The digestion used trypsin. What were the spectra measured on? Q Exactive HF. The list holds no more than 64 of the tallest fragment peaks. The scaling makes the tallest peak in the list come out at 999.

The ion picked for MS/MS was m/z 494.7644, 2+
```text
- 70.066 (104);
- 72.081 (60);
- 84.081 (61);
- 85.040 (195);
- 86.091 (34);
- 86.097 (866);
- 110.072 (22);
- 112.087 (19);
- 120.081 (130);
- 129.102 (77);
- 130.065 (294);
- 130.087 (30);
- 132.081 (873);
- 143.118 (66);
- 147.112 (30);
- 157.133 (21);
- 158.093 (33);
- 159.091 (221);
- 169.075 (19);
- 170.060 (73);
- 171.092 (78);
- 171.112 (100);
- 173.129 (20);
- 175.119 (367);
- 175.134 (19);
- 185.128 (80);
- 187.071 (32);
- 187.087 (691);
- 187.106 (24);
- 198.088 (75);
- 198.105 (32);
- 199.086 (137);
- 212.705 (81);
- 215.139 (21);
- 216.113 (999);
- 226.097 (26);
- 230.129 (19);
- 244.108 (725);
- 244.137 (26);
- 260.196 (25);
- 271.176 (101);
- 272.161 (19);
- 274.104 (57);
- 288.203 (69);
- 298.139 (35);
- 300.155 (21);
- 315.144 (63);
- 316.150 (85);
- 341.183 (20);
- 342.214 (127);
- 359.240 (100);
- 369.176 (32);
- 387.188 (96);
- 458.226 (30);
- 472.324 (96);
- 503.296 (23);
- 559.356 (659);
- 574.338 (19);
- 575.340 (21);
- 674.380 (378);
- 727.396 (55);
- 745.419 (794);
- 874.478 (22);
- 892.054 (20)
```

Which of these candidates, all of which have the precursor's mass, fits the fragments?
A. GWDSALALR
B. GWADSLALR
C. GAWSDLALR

Answer: B
The counts of b and y ions that match are 6 for A, 9 for B and 6 for C.

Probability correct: 0.99
Identified fragments:
216.113	a2
86.097	imm L/I
745.419	y7
244.108	b2
559.356	y5
674.380	y6
175.119	y1
159.091	imm W
342.214	y3-NH3
271.176	y2-NH3
359.240	y3
472.324	y4
387.188	int ADSL
316.150	int DSL
185.128	int LA
288.203	y2
315.144	b3
274.104	int ADS
298.139	int DSL-H2O
158.093	y1-NH3
187.071	int AD
226.097	b2-H2O
157.133	int LA-CO
112.087	imm R-NH3
272.161	int SLA